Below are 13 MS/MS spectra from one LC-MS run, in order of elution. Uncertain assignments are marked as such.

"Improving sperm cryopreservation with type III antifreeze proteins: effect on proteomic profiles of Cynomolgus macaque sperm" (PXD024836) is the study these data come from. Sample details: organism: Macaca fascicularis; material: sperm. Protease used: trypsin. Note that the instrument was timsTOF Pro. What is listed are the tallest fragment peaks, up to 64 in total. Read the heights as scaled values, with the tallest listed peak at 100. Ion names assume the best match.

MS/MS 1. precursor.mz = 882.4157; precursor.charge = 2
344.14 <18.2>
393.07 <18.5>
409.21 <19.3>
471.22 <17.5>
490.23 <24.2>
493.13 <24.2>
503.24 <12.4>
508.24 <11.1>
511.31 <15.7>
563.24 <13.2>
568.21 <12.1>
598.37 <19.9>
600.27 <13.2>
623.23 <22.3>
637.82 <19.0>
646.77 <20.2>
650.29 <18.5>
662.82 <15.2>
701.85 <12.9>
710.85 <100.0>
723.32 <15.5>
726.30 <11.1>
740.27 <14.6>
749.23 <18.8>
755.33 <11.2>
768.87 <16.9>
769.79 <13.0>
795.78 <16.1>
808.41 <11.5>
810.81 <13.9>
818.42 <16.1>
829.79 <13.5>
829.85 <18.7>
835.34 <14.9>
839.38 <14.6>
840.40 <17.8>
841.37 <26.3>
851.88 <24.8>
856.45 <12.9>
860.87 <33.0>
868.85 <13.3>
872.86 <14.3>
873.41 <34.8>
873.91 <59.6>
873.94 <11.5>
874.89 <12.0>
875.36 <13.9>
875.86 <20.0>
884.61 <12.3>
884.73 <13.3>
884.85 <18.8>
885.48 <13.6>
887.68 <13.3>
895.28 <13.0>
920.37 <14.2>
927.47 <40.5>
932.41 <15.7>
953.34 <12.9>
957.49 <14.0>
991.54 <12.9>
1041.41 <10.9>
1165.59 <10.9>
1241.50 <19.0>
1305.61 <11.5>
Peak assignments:
511.31  y5
598.37  y6 +S
927.47  y9 +Q(+0.98)EA
1165.59  y11 +TH
710.85  y14^2+ +PSA
344.14  b3 +EVD
1305.61  y13-H2O
701.85  y14-H2O^2+
646.77  b13-H2O^2+
873.41  parent-H2O^2+
873.91  parent-NH3^2+
ID: EVDPSATHQ(+0.98)EASGPPLK (confidence 0.35)

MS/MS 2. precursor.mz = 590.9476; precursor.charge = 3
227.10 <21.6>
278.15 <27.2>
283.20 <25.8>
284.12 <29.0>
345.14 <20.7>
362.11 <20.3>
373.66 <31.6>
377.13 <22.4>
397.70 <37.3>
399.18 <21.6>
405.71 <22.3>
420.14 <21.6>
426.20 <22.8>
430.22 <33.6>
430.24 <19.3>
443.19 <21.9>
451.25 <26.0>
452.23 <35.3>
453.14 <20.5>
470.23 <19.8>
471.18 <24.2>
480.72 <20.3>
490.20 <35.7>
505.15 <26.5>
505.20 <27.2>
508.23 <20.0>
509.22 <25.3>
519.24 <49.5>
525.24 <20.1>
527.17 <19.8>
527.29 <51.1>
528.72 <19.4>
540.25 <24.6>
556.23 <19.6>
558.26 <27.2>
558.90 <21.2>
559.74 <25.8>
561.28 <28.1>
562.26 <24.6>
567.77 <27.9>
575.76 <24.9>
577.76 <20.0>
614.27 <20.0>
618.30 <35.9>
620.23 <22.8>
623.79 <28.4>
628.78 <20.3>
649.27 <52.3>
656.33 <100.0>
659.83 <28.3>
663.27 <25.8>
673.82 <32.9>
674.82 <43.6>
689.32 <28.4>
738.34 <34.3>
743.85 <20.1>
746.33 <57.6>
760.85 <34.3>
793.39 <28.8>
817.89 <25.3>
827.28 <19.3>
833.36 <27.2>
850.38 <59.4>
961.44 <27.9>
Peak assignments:
278.15  y2 +MK
508.23  y4 +TE
850.38  y7 +NN(+0.98)L
558.26  y9^2+ +HQ
760.85  y12^2+ +LYE
527.29  b4
656.33  b5 +E
793.39  b6 +H
575.76  b9^2+ +QNN(+0.98)
833.36  y7-NH3
452.23  b7-H2O^2+
623.79  b10-NH3^2+
673.82  b11-H2O^2+
738.34  b12-H2O^2+
ID: HLLYEHQNN(+0.98)LTEMK (confidence 0.65); alternatively HLLYEHQN(+0.98)NLTEMK (confidence 0.30)

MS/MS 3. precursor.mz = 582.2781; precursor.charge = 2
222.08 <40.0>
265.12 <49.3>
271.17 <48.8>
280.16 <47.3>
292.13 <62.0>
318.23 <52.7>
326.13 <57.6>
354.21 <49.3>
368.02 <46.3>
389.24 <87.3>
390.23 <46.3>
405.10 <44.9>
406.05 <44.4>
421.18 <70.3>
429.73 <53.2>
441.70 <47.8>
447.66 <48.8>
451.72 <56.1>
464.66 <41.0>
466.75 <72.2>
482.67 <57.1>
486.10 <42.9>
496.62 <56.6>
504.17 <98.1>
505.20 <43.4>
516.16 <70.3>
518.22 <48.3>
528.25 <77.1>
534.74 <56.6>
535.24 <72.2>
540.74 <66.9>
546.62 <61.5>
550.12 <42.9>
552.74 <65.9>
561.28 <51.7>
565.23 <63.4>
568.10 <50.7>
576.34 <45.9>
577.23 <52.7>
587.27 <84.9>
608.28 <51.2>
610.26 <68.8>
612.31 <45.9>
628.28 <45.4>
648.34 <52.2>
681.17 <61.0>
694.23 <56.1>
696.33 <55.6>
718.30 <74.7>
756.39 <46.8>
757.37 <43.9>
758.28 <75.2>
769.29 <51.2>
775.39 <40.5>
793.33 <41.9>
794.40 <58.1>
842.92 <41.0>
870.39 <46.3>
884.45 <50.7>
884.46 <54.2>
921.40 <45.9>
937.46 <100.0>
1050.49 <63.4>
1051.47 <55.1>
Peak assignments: none
ID: no confident match

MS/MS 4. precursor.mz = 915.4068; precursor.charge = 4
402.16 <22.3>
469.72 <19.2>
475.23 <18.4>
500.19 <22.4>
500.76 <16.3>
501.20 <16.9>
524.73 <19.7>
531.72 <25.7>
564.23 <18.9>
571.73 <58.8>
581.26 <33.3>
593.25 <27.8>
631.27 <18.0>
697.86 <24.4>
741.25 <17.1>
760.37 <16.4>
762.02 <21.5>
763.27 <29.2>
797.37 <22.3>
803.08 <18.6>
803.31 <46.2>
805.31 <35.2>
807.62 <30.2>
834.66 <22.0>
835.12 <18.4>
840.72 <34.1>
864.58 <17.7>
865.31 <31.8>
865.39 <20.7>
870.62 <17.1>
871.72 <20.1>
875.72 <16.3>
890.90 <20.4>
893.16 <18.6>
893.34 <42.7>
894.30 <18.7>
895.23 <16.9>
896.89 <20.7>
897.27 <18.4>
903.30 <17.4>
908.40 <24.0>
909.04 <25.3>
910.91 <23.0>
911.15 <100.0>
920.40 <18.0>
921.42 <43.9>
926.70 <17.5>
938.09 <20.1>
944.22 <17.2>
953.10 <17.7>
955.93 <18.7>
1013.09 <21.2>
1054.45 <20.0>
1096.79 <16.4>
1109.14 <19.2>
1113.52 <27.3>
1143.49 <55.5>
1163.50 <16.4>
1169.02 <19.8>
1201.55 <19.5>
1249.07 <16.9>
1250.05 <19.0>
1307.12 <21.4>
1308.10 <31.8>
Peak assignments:
760.37  y7
920.40  y8 +C(+57.02)
524.73  y9^2+ +Q
955.93  y17^2+
1113.52  y20^2+ +DSL
1054.45  y28^3+
803.31  b7
402.16  b7^2+
571.73  b10^2+ +PQN
762.02  b20^3+
1249.07  b22^2+ +VN
1169.02  y21-NH3^2+
1250.05  y22-H2O^2+
910.91  parent-H2O^4+
911.15  parent-NH3^4+
ID: C(+57.02)IHSSAM(+15.99)PQNYQDSLGHEVIVNNQC(+57.02)STN(-17.03)SLQK (confidence 0.15); alternatively C(+57.02)IHSSAM(+15.99)PQNYQDSLGHEVIVNNQC(+57.02)STNSLQ(-17.03)K (confidence 0.10)

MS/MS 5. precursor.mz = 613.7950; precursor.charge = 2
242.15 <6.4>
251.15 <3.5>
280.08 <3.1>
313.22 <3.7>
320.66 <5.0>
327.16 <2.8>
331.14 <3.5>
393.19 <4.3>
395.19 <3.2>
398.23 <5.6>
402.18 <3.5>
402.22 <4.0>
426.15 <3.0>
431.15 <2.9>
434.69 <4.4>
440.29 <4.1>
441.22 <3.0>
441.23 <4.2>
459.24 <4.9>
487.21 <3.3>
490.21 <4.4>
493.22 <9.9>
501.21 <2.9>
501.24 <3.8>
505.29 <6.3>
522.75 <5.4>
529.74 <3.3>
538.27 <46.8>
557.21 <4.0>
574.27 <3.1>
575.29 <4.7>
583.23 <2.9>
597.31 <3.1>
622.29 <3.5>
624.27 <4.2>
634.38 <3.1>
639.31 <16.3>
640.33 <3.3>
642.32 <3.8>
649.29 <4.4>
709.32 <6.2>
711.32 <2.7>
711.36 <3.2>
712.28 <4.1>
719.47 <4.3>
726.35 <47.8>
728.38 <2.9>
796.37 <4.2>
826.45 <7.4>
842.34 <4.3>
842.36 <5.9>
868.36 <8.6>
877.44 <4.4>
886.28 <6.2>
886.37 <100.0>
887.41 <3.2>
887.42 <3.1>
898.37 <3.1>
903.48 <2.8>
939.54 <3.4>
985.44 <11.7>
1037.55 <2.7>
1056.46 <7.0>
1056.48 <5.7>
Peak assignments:
441.22  y3 +HER
538.27  y4 +P
639.31  y5 +T
726.35  y6 +S
886.37  y7 +C(+57.02)
985.44  y8 +V
493.22  y8^2+
1056.48  y9 +A
242.15  b3 +GLA
501.24  b5 +VC(+57.02)
622.29  y5-NH3
709.32  y6-NH3
868.36  y7-H2O
434.69  y7-H2O^2+
331.14  int. AVC(+57.02)
ID: GLAVC(+57.02)STPHER (confidence 0.99)
Elemental formula: C50H83N17O17S | Explained intensity: 59%

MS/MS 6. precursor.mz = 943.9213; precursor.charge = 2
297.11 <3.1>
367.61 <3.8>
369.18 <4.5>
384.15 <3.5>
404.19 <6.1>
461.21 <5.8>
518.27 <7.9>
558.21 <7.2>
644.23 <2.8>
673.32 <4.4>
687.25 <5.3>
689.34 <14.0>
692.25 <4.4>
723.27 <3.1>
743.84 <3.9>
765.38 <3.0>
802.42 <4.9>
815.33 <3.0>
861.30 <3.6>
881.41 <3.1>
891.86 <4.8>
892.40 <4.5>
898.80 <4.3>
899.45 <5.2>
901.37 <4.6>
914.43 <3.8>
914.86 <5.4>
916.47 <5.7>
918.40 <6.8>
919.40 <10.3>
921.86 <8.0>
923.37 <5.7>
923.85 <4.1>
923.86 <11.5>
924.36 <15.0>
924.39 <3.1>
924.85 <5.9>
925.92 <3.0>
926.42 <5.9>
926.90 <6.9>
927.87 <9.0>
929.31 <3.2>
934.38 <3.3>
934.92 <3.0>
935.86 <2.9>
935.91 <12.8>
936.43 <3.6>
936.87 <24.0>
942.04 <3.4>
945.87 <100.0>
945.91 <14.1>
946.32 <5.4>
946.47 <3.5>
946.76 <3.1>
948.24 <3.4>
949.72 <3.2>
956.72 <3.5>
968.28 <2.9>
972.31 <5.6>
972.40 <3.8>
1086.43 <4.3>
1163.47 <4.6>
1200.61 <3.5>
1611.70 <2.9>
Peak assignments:
518.27  y4
689.34  y6 +GN
802.42  y7 +L
916.47  y8 +N
1200.61  y11 +GNL
297.11  b4
384.15  b5 +S
558.21  b7 +SS
687.25  b8 +E
1611.70  b17
899.45  y8-NH3
743.84  y14-NH3^2+
934.92  parent-H2O^2+
ID: D(-18.01)AAGSSSEGNLNLGNLEEK (confidence 0.15); alternatively DAAGS(-18.01)SSEGNLNLGNLEEK (confidence 0.05); alternatively DAAGSS(-18.01)SEGNLNLGNLEEK (confidence 0.05); alternatively DAAGSSS(-18.01)EGNLNLGNLEEK (confidence 0.05)

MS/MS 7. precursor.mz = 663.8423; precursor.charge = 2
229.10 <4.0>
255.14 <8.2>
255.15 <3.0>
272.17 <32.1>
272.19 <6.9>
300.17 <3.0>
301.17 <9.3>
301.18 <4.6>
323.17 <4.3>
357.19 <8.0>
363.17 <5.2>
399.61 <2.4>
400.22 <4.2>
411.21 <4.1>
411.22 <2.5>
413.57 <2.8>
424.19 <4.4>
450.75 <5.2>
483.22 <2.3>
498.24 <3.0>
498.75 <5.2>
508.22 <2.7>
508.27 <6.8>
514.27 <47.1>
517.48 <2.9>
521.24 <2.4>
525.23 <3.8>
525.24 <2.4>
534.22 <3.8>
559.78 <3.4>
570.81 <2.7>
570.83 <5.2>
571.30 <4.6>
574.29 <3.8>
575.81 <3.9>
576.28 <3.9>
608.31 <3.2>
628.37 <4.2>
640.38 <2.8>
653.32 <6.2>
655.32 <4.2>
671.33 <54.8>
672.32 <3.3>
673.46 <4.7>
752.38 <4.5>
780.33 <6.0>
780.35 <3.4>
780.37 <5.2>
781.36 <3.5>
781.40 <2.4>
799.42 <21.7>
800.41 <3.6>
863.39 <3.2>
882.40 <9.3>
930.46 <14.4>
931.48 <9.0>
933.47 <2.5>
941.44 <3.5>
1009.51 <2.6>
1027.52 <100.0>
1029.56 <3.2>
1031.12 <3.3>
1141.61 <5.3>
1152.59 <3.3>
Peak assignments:
411.22  y3 +YTK
574.29  y4 +Y
671.33  y5 +P
799.42  y6 +K
400.22  y6^2+
930.46  y7 +M
1027.52  y8 +P
514.27  y8^2+
570.81  y9^2+ +I
300.17  b2 +WI
653.32  y5-H2O
1009.51  y8-H2O
272.17  a2
655.32  parent-NH3^2+
357.19  int. PMK
424.19  int. PYY
780.37  int. PMKPYY
ID: WIPMKPYYTK (confidence 0.99)
Elemental formula: C66H95N13O14S | Explained intensity: 61%

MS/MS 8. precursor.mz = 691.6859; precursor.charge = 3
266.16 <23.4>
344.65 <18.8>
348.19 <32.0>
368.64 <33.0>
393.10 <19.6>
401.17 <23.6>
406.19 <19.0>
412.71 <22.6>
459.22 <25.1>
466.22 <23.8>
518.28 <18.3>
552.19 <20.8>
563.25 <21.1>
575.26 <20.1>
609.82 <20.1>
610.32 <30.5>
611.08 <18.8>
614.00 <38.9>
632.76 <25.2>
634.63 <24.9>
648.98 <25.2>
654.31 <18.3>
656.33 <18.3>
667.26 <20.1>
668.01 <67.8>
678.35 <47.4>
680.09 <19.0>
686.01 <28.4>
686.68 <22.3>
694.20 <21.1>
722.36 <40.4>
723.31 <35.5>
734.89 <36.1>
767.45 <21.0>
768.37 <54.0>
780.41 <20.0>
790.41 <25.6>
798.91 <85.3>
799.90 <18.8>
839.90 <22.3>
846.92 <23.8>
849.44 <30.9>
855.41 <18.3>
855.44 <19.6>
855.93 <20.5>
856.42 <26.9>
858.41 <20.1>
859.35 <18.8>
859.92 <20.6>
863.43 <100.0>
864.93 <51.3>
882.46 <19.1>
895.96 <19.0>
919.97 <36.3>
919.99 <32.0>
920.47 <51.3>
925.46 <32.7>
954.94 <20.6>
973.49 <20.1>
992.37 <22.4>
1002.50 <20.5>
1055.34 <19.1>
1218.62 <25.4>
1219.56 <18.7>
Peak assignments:
767.45  y6
1218.62  y10
609.82  y10^2+
678.35  y11^2+ +H
734.89  y12^2+ +L
798.91  y13^2+ +Q
863.43  y14^2+ +E
919.99  y15^2+ +L
668.01  y16^3+ +Y
348.19  b3 +AYL
855.44  b7
790.41  y13-NH3^2+
459.22  b4-H2O
686.01  parent-NH3^3+
406.19  int. YLE
ID: AYLEQLHGQHEAWLLHK (confidence 0.65); alternatively AYLEQLHGQHEAWLIHK (confidence 0.25)

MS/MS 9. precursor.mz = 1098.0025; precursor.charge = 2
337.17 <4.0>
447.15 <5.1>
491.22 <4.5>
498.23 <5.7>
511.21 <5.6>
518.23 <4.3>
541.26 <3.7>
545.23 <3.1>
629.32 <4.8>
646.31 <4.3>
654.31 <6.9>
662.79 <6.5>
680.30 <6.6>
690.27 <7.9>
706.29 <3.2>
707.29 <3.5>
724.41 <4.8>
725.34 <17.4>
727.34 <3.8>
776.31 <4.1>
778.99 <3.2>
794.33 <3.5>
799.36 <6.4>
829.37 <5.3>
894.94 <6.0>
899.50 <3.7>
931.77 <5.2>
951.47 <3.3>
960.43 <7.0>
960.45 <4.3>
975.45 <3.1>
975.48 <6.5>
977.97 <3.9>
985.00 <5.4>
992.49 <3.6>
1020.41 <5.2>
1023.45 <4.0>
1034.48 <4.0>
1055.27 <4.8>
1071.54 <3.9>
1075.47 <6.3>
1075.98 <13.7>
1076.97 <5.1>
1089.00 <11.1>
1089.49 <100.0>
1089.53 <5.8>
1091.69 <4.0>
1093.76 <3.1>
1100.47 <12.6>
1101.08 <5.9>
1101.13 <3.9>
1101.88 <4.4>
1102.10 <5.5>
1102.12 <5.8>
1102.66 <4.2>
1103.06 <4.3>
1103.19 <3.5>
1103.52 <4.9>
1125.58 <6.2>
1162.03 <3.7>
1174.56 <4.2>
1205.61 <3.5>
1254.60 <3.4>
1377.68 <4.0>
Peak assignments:
654.31  y6
725.34  y7 +A
975.48  y9 +HL
1174.56  y11 +AQ
894.94  y17^2+
706.29  b6
447.15  b4-NH3
776.31  b7-NH3
1075.47  b10-NH3
727.34  b13-NH3^2+
1089.00  parent-H2O^2+
1089.49  parent-NH3^2+
ID: QDYGLESEVAQHLAATYGDK (confidence 0.65)

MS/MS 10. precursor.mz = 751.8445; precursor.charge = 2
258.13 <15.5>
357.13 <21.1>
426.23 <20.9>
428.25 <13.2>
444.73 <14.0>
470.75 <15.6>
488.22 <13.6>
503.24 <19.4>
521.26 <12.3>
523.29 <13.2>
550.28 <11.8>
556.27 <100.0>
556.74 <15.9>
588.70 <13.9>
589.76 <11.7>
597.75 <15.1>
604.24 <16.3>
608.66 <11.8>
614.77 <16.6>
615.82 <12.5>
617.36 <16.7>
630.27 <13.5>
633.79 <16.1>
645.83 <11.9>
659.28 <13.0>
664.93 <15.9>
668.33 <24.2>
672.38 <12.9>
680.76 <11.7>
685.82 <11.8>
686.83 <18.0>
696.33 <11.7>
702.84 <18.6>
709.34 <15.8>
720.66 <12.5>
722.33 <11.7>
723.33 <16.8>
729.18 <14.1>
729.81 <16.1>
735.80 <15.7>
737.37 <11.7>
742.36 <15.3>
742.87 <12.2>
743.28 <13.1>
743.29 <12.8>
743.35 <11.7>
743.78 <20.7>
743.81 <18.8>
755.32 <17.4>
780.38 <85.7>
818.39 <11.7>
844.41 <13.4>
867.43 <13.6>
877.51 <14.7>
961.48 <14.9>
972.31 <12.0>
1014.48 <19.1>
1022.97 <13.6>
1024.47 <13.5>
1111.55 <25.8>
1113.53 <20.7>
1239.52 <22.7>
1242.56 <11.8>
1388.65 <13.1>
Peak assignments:
780.38  y7
1014.48  y9 +PH
1111.55  y10 +P
556.27  y10^2+
723.33  b6
743.35  parent-NH3^2+
ID: MPYPPHPPC(+57.02)PPGR (confidence 0.50)

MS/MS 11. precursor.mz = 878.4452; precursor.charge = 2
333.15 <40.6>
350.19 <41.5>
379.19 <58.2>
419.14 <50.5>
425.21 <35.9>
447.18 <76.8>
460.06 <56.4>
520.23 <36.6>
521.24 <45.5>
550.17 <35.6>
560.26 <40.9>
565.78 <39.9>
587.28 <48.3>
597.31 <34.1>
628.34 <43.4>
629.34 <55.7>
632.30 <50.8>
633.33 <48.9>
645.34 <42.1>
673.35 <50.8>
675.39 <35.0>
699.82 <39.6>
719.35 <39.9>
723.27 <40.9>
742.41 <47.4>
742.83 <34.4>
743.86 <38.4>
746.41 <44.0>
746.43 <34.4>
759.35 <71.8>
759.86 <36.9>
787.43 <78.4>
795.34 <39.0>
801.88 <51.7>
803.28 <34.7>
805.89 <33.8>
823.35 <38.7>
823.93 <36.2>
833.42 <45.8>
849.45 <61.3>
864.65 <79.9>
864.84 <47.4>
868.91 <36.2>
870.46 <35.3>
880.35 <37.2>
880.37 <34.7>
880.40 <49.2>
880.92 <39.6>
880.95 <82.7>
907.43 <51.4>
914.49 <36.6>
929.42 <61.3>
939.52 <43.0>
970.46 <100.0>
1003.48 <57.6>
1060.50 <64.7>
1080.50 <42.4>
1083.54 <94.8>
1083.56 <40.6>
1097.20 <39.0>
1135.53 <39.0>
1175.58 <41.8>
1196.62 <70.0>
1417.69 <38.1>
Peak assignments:
970.46  y8
1083.56  y9 +I
1196.62  y10 +I
447.18  b4
560.26  b5 +I
673.35  b6 +I
521.24  y4-NH3
ID: PGEYIIIPSTFEPHR (confidence 0.60)

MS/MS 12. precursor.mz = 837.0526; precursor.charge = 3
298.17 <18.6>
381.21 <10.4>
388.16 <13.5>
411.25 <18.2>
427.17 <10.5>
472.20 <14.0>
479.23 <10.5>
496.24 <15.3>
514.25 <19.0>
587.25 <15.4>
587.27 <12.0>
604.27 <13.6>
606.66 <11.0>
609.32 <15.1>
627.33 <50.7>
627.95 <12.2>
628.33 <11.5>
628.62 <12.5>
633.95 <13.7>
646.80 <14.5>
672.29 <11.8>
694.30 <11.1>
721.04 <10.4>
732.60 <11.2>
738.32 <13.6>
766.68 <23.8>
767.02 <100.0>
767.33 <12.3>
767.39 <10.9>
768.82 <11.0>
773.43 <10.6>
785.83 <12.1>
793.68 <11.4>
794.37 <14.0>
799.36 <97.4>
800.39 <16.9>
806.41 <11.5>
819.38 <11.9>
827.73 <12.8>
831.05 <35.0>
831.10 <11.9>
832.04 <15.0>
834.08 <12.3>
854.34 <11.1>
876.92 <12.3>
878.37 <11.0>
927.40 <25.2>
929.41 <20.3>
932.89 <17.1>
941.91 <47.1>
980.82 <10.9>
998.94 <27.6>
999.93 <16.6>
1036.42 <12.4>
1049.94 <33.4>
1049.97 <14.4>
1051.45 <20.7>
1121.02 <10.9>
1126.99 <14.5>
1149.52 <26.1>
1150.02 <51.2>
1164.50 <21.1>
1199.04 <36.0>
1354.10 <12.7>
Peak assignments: none
ID: unassigned

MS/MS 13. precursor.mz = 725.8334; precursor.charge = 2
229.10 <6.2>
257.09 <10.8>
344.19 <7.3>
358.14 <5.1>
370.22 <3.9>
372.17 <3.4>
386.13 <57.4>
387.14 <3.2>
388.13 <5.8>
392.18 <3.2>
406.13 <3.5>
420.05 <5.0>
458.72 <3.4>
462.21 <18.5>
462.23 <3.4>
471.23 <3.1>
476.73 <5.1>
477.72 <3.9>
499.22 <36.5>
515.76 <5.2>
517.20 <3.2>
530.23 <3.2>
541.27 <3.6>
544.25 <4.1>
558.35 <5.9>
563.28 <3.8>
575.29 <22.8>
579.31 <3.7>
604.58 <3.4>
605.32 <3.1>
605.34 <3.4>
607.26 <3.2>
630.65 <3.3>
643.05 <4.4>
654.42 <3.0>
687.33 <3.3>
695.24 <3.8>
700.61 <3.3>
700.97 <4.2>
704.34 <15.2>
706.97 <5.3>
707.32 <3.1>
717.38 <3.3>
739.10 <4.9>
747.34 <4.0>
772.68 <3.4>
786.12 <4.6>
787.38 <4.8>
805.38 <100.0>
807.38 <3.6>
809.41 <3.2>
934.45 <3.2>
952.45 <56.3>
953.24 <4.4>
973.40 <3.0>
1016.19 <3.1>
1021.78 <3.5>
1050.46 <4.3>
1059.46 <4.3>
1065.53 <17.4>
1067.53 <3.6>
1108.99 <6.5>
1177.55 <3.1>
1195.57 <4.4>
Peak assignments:
462.21  y4
575.29  y5 +L
704.34  y6 +E
805.38  y7 +T
952.45  y8 +F
476.73  y8^2+
1065.53  y9 +L
257.09  b2 +C(+39.99)L
386.13  b3 +E
499.22  b4 +L
747.34  b6 +FT
787.38  y7-H2O
934.45  y8-H2O
1177.55  y10-NH3
229.10  a2
358.14  a3
ID: C(+39.99)LELFTELAEDK (confidence 0.75)